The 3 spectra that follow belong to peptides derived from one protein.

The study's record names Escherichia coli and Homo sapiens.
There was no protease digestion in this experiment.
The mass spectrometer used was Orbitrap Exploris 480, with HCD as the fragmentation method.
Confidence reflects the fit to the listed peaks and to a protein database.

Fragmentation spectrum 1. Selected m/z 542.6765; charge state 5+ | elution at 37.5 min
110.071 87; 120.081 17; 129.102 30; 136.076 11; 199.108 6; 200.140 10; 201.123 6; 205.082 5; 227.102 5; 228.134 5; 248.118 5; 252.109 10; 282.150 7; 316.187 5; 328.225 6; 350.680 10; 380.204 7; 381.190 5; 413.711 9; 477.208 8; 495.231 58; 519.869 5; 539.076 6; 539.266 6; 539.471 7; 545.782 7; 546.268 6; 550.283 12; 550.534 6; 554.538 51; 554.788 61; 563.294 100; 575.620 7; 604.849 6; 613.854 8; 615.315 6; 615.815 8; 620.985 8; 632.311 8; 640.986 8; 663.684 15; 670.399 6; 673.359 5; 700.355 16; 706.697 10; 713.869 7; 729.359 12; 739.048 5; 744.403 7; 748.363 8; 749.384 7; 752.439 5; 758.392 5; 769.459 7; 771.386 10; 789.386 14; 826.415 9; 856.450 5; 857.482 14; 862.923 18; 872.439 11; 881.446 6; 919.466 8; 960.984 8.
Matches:
  GGHKDPEKNRLSEEFLTAHPRYQ, near certain
Assigned peaks:
110.071 87 (immonium H); 120.081 17 (immonium F); 129.102 30 (?); 136.076 11 (immonium Y); 199.108 6 (int PE-CO); 200.140 10 (?); 201.123 6 (int LS); 205.082 5 (?); 227.102 5 (int PE); 228.134 5 (?); 248.118 5 (b5++); 252.109 10 (b3); 282.150 7 (y4++); 316.187 5 (?); 328.225 6 (?); 350.680 10 (y5++); 380.204 7 (b4); 381.190 5 (int HKD); 413.711 9 (?); 477.208 8 (?); 495.231 58 (b5); 519.869 5 (y21^5); 539.076 6 (prec-H2O^5); 539.266 6 (prec-NH3^5); 539.471 7 (prec-NH3^5 iso1); 545.782 7 (?); 546.268 6 (y4-NH3); 550.283 12 (?); 550.534 6 (?); 554.538 51 (?); 554.788 61 (?); 563.294 100 (y4); 575.620 7 (b15+++); 604.849 6 (?); 613.854 8 (?); 615.315 6 (?); 615.815 8 (?); 620.985 8 (y15+++); 632.311 8 (?); 640.986 8 (?); 663.684 15 (y16+++); 670.399 6 (?); 673.359 5 (?); 700.355 16 (y5); 706.697 10 (y17+++); 713.869 7 (?); 729.359 12 (?); 739.048 5 (y18+++); 744.403 7 (?); 748.363 8 (?); 749.384 7 (?); 752.439 5 (?); 758.392 5 (?); 769.459 7 (?); 771.386 10 (y6); 789.386 14 (b14++); 826.415 9 (?); 856.450 5 (?); 857.482 14 (?); 862.923 18 (b15++); 872.439 11 (y7); 881.446 6 (?); 919.466 8 (b16++); 960.984 8 (b17-H2O++).

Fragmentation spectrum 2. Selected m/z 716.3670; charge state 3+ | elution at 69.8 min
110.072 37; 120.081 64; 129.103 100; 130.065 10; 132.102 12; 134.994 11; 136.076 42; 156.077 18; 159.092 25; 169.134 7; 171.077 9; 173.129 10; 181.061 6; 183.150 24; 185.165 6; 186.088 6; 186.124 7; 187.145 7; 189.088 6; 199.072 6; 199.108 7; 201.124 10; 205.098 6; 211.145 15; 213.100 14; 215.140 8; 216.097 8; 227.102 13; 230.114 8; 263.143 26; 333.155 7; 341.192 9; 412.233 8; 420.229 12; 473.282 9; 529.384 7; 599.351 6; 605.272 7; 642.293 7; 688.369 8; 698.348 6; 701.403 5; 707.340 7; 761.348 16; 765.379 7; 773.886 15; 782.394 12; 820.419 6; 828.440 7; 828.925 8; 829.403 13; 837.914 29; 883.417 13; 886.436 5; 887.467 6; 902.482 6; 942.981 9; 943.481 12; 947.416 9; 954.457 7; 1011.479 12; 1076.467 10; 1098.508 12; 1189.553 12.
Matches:
  KYGAPEDWELKTQQPLML, near certain
Assigned peaks:
110.072 37 (?); 120.081 64 (?); 129.103 100 (?); 130.065 10 (?); 132.102 12 (y1); 134.994 11 (?); 136.076 42 (immonium Y); 156.077 18 (?); 159.092 25 (immonium W); 169.134 7 (?); 171.077 9 (?); 173.129 10 (?); 181.061 6 (?); 183.150 24 (?); 185.165 6 (?); 186.088 6 (?); 186.124 7 (?); 187.145 7 (?); 189.088 6 (?); 199.072 6 (?); 199.108 7 (?); 201.124 10 (?); 205.098 6 (?); 211.145 15 (?); 213.100 14 (?); 215.140 8 (?); 216.097 8 (?); 227.102 13 (?); 230.114 8 (?); 263.143 26 (y2); 333.155 7 (?); 341.192 9 (?); 412.233 8 (?); 420.229 12 (b4); 473.282 9 (y4); 529.384 7 (?); 599.351 6 (?); 605.272 7 (?); 642.293 7 (?); 688.369 8 (?); 698.348 6 (?); 701.403 5 (?); 707.340 7 (?); 761.348 16 (b7); 765.379 7 (b13-NH3++); 773.886 15 (b13++); 782.394 12 (?); 820.419 6 (?); 828.440 7 (?); 828.925 8 (?); 829.403 13 (b14-NH3++); 837.914 29 (b14++); 883.417 13 (?); 886.436 5 (b15++); 887.467 6 (?); 902.482 6 (?); 942.981 9 (b16++); 943.481 12 (b16++ iso1); 947.416 9 (b8); 954.457 7 (?); 1011.479 12 (?); 1076.467 10 (b9); 1098.508 12 (?); 1189.553 12 (b10).

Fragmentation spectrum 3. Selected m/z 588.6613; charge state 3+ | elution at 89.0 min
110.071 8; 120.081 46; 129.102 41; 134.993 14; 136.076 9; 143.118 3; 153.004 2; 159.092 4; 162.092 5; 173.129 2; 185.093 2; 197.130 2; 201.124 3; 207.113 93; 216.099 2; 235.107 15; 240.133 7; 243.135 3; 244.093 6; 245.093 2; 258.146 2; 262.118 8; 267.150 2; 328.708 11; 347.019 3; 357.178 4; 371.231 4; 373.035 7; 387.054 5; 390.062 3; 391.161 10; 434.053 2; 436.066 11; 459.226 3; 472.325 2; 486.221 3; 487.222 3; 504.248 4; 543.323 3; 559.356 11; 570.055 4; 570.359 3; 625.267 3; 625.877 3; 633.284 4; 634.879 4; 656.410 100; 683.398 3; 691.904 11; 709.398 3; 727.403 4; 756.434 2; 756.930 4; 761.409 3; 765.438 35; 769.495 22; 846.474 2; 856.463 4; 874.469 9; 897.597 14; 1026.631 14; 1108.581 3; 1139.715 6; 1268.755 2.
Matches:
  SFFNELEKLPSLRAL, near certain
Assigned peaks:
110.071 8 (?); 120.081 46 (immonium F); 129.102 41 (?); 134.993 14 (?); 136.076 9 (?); 143.118 3 (?); 153.004 2 (?); 159.092 4 (?); 162.092 5 (?); 173.129 2 (int SL-CO); 185.093 2 (int PS); 197.130 2 (?); 201.124 3 (int SL); 207.113 93 (a2); 216.099 2 (int NE-CO); 235.107 15 (b2); 240.133 7 (int EK-H2O); 243.135 3 (int EL); 244.093 6 (int NE); 245.093 2 (?); 258.146 2 (int EK); 262.118 8 (int FN); 267.150 2 (?); 328.708 11 (y6++); 347.019 3 (?); 357.178 4 (int NEL); 371.231 4 (int LEK); 373.035 7 (?); 387.054 5 (?); 390.062 3 (?); 391.161 10 (int FNE); 434.053 2 (?); 436.066 11 (?); 459.226 3 (?); 472.325 2 (y4); 486.221 3 (int NELE); 487.222 3 (?); 504.248 4 (int FNEL); 543.323 3 (?); 559.356 11 (y5); 570.055 4 (?); 570.359 3 (y10++); 625.267 3 (b5); 625.877 3 (y11-H2O++); 633.284 4 (?); 634.879 4 (y11++); 656.410 100 (y6); 683.398 3 (y12-NH3++); 691.904 11 (y12++); 709.398 3 (?); 727.403 4 (?); 756.434 2 (y13-H2O++); 756.930 4 (y13-NH3++); 761.409 3 (?); 765.438 35 (y13++); 769.495 22 (y7); 846.474 2 (?); 856.463 4 (?); 874.469 9 (?); 897.597 14 (y8); 1026.631 14 (y9); 1108.581 3 (b9); 1139.715 6 (y10); 1268.755 2 (y11).

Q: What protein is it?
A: Tubulin-specific chaperone E (TBCE, Q15813, Homo sapiens).

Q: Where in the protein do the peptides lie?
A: SFFNELEKLPSLRAL (323-337), GGHKDPEKNRLSEEFLTAHPRYQ (397-419), KYGAPEDWELKTQQPLML (424-441).

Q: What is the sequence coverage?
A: 56 out of 527 residues (11%).